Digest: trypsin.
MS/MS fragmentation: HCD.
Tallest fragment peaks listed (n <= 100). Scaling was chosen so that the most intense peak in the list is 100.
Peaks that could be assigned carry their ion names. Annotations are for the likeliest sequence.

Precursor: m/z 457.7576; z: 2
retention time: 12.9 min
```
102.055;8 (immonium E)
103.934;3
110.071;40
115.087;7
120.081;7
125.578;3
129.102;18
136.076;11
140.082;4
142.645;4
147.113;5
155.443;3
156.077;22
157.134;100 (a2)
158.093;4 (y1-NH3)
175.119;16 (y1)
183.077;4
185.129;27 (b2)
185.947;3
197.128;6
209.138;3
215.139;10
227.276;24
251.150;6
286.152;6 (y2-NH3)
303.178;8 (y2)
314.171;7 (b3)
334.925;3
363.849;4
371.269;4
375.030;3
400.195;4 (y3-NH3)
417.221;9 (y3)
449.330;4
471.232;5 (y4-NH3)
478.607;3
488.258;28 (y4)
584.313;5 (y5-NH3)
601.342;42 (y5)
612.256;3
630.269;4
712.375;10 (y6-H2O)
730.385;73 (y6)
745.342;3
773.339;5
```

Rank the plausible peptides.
{"AIELANQR": "near certain"}